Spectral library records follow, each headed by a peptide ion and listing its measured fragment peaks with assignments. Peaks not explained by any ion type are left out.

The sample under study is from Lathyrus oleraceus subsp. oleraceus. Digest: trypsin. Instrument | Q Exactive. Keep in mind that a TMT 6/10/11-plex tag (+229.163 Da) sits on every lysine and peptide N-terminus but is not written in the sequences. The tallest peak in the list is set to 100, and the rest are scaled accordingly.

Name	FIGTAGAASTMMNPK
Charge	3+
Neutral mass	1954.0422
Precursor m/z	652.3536
MZ,abundance,label
120.081,5.3,imm. F
230.170,78.4,cleaved tag
237.168,6.7,y2 2+
349.243,5.3,a1
376.275,74.0,y1
377.239,15.5,b1
473.328,89.2,y2
490.323,14.6,b2
547.344,8.4,b3
570.344,4.4,y3-NH3
587.372,18.0,y3
630.381,18.0,b4-H2O
648.392,21.4,b4
701.418,34.5,b5-H2O
718.413,11.0,y4
719.428,28.0,b5
758.441,11.4,b6-H2O
776.450,100.0,b6
819.494,5.6,a7
847.487,43.6,b7
918.529,13.1,b8
987.544,10.1,b9-H2O
1005.559,4.5,b9
1088.592,5.7,b10-H2O
END
Est. probability: 0.99

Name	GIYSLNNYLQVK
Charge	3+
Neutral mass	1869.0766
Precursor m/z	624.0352
MZ,abundance,label
136.076,85.1,imm. Y
228.134,4.6,int LN
229.093,7.0,int NN
230.170,66.3,cleaved tag
242.150,5.1,int LQ
259.197,4.4,a1
287.191,18.4,b1
315.165,4.3,int SLN
372.280,18.5,a2
376.275,100.0,y1
400.275,41.2,b2
475.344,68.3,y2
535.345,13.2,a3
563.339,60.0,b3
585.391,5.9,y3-H2O
586.375,29.4,y3-NH3
603.403,49.2,y3
622.376,19.8,a4
632.360,44.9,b4-H2O
650.371,96.6,b4
716.486,25.2,y4
735.460,12.8,a5
745.447,14.3,b5-H2O
763.457,31.6,b5
849.502,5.2,a6
877.499,55.1,b6
963.546,9.0,a7
974.514,15.2,b7-NH3
991.541,47.4,b7
1126.609,3.5,a8
1154.604,7.6,b8
END
Est. probability: 0.99

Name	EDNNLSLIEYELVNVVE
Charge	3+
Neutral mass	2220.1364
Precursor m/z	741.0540
MZ,abundance,label
136.076,19.9,imm. Y
148.060,24.4,y1
185.165,6.1,int LV-CO
186.123,12.1,int VN-CO
199.144,3.5,int VV
199.181,3.6,int LI-CO
201.124,4.4,int LS
213.160,7.9,int LV
214.119,16.9,int VN
215.139,6.3,int IE-CO
227.175,3.2,int LI
230.170,5.0,cleaved tag
243.134,21.8,int IE
247.129,15.4,y2
265.119,11.2,int EY-CO
293.114,17.6,int EY
313.187,11.1,int VNV
327.202,5.4,int LVN
359.212,5.5,b1
404.145,11.2,int EYE-H2O
406.197,7.2,int IEY
422.157,5.5,int EYE
474.240,31.6,b2
535.238,4.4,int IEYE
588.282,27.6,b3
674.332,11.0,a4
702.326,100.0,b4
787.416,12.0,a5
815.408,30.0,b5
874.446,4.7,a6
884.430,91.6,b6-H2O
902.441,47.7,b6
987.531,6.0,a7
997.517,41.4,b7-H2O
1015.528,48.2,b7
1128.604,5.9,b8
1257.650,17.2,b9
END
Est. probability: 0.99